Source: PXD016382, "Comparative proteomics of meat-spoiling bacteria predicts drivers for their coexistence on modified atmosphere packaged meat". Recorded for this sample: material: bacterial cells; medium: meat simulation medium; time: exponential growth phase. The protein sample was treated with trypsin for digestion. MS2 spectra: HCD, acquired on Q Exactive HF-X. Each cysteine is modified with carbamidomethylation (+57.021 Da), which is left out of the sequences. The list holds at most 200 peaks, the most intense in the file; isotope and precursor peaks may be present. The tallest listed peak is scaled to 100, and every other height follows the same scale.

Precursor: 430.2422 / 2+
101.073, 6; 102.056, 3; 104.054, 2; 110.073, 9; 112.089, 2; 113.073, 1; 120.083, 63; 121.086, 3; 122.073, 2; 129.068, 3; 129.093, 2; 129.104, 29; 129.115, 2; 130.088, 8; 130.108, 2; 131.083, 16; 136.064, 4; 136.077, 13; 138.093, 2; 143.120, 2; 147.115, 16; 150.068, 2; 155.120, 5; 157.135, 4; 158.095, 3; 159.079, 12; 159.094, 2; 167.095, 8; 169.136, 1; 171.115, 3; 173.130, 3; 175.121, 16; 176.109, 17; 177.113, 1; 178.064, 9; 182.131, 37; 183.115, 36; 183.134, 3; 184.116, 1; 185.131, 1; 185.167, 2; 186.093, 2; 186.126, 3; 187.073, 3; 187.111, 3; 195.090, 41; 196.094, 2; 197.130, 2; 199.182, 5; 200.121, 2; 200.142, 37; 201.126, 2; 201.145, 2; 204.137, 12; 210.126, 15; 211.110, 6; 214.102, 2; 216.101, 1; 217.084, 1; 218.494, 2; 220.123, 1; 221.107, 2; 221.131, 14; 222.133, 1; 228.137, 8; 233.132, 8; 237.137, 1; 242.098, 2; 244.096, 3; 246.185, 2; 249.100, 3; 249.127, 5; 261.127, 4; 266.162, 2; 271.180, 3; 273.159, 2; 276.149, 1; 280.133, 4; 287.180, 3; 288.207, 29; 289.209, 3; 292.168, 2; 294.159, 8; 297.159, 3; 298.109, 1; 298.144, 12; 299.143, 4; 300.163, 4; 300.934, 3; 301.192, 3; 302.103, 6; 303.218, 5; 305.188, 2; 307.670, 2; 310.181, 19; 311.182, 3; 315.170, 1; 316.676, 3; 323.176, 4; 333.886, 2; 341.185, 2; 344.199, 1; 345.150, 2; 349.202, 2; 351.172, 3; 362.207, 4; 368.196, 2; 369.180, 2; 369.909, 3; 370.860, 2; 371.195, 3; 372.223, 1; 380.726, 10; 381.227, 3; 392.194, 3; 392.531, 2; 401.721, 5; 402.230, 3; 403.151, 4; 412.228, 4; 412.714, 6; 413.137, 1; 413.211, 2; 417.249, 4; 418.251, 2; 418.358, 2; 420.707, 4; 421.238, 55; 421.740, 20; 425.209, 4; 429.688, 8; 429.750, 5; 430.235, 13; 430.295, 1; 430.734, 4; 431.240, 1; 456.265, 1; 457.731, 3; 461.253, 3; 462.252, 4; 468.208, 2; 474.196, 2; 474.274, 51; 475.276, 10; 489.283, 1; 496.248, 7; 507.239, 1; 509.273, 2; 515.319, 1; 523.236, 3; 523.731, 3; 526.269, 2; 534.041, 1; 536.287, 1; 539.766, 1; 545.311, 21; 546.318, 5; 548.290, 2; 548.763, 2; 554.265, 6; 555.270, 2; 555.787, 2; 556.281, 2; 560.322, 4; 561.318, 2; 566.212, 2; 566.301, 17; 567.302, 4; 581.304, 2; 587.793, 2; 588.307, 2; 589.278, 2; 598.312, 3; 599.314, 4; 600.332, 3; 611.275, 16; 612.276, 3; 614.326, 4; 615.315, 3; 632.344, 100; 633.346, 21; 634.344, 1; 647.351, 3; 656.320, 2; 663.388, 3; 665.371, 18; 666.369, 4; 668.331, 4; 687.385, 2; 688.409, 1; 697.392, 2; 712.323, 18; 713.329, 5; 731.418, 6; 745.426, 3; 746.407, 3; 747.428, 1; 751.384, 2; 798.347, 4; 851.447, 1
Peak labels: 175.121 y1+, 288.207 y2+, 417.249 y3+, 474.274 y4+, 545.311 y5+, 273.159 y5++, 632.344 y6+, 316.676 y6++, 731.418 y7+, 228.137 b2+, 315.170 b3+, 158.095 y1-NH3+, 271.180 y2-NH3+, 456.265 y4-H2O+, 615.315 y6-NH3+, 307.670 y6-H2O++, 210.126 b2-H2O+, 211.110 b2-NH3+, 297.159 b3-H2O+, 298.144 b3-NH3+, 368.196 b4-H2O+, 369.180 b4-NH3+, 554.265 b6-H2O+, 668.331 b7-NH3+, 101.073 a1+, 200.142 a2+, 421.238 parent-H2O++, 216.101 int. SAG, 371.195 int. AGEL, 102.056 immonium E, 112.089 immonium R-NH3, 129.115 immonium R, 201.145 a2+ isotope, 289.209 y2+ isotope, 418.251 y3+ isotope, 421.740 parent-H2O++ isotope, 475.276 y4+ isotope, 546.318 y5+ isotope, 555.270 b6-H2O+ isotope, 633.346 y6+ isotope, 634.344 y6+ 2nd isotope
Possible peptides:
1. QVSAGELR, 0.99
Modifications: none; Calculated monoisotopic mass: 858.4559 Da; Precursor error: +16.2 ppm; Share of listed intensity explained: 37%; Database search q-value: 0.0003; Neutral mass: 858.470 Da
Likely interfering peptide: FTDADYK, 2+, precursor 430.20. Ions: 147.115 y1+, 249.127 b2+, 310.181 y2+, 425.209 y3+, 496.248 y4+, 611.275 y5+, 712.323 y6+